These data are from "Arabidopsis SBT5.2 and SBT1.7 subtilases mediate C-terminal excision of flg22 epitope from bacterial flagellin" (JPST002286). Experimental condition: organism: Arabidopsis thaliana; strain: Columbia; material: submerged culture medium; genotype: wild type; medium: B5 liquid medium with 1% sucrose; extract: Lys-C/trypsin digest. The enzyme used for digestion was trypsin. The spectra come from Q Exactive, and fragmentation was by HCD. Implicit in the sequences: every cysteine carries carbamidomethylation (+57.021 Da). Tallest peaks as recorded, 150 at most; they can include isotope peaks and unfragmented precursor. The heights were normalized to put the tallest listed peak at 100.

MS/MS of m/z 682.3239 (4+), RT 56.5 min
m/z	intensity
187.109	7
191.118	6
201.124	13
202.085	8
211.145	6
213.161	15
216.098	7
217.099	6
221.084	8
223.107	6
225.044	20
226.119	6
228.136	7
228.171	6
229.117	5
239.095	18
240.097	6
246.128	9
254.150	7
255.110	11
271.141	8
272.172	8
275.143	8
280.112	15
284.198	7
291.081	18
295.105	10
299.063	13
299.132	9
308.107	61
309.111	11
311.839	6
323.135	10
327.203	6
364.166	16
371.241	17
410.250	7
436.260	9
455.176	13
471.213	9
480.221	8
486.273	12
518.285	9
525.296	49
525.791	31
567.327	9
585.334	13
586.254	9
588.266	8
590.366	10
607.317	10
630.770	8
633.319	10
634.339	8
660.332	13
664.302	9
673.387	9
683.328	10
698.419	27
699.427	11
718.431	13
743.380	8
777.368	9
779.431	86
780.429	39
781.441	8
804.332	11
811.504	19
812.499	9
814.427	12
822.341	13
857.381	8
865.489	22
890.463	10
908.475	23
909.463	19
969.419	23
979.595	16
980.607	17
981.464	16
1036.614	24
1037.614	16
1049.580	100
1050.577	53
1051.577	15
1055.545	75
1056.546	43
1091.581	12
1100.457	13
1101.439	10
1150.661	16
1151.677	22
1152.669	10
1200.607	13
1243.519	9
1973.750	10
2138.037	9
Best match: GFYTHDTFMAAANSYPSFGASISKR (highly likely, 90%)
Mass error: +2.6 ppm; Precursor neutral mass: 2725.266 Da; Residues whose order the peaks leave open: G1-T7, A11-Y15, P16-S17, G19-A20, S21-R25
Ion assignments: y(10) at 1049.580, y(10) iso1 at 1050.577, y(10)(2+) at 525.296, b(8) at 969.419, y(8) at 865.489, y(10) iso2 at 1051.577, y(7) at 718.431, b(7) at 822.341, b(9) at 1100.457, b(7)-H2O at 804.332, y(5) at 590.366, b(10)(2+) at 586.254, b(5)-H2O at 588.266, int(GAS) at 216.098